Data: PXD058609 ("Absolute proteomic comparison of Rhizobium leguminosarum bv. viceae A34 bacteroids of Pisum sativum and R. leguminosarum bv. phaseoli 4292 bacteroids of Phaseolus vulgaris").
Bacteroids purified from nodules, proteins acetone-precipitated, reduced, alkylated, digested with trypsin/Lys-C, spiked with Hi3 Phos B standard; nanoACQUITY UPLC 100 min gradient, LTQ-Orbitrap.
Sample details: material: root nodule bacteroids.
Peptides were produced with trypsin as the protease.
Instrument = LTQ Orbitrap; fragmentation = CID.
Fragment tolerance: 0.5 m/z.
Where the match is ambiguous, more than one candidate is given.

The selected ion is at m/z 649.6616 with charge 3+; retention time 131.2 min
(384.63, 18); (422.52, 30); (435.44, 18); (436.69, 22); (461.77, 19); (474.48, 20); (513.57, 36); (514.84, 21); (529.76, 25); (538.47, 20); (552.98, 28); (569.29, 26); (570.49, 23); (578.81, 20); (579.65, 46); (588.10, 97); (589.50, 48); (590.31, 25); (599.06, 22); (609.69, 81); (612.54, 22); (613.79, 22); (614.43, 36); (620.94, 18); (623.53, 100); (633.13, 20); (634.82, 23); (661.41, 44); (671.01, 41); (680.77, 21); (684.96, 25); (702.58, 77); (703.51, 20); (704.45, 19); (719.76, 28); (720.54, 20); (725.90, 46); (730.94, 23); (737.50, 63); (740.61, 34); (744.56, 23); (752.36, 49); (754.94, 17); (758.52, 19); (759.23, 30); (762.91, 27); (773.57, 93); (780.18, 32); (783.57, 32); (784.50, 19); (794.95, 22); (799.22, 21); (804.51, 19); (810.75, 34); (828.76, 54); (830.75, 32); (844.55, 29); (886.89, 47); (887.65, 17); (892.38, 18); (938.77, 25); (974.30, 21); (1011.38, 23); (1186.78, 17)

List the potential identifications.
KALAETGGDMEAAIDWLR [0.99]

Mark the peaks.
474.48 is y3+ +WLR; 589.50 is y4+ +D; 702.58 is y5+ +I; 773.57 is y6+ +A; 844.55 is y7+ +A; 513.57 is b5+; 614.43 is b6+ +T; 422.52 is b9++ +GGD; 588.10 is b12++ +MEA; 623.53 is b13++ +A; 737.50 is b15++ +ID; 830.75 is b16++ +W; 886.89 is b17++ +L; 590.31 is y4+ 13C; 703.51 is y5+ 13C

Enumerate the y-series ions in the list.
y3, y4, y5, y6 and y7.

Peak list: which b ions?
b5, b6, b9, b12, b13, b15, b16 and b17.

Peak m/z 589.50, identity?
Assignment for m/z 589.50: y4+, i.e. the last 4 residues (DWLR), charge 1+.

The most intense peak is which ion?
m/z 623.53: b13++, the first 13 residues (KALAETGGDMEAA), charge 2+.